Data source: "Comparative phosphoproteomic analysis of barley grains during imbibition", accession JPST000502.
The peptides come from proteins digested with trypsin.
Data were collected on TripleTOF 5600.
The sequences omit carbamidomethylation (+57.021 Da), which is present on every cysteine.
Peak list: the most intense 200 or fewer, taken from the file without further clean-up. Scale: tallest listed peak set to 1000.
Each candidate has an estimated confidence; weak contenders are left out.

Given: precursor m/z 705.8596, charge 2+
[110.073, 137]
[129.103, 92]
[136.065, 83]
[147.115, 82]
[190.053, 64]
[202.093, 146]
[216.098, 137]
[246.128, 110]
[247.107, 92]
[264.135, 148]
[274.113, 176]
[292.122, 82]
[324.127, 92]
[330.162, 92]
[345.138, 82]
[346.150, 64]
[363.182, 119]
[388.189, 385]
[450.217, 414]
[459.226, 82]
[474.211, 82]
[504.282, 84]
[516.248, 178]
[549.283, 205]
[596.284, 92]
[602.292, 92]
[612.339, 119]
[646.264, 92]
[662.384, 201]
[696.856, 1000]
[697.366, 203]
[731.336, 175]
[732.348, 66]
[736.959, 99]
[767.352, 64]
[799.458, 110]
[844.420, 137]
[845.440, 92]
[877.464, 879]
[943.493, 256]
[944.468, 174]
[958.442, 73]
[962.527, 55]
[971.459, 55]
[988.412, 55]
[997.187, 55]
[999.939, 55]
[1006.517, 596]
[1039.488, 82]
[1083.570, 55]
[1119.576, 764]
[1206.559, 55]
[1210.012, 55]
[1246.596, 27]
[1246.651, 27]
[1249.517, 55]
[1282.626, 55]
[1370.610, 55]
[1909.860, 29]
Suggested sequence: QYLESQIVSTDK - very high
Theoretical neutral mass: 1409.7038 Da; Matched intensity: 68%; Bonds covered: 9 of 11; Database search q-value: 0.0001; Measured neutral mass: 1409.705 Da
Fragment annotation: 129.103 [y1-H2O] | 147.115 [y1] | 216.098 [SQ internal] | 264.135 [a2] | 274.113 [b2-H2O] | 345.138 [ESQ internal] | 363.182 [y3] | 388.189 [b3-NH3] | 450.217 [y4] | 516.248 [b4-H2O] | 549.283 [y5] | 662.384 [y6] | 696.856 [p-H2O++] | 731.336 [b6-H2O] | 844.420 [b7-H2O] | 877.464 [y8] | 943.493 [b8-H2O] | 944.468 [b8-NH3] | 1006.517 [y9] | 1119.576 [y10] | 1246.596 [b11-H2O] | 1282.626 [y11]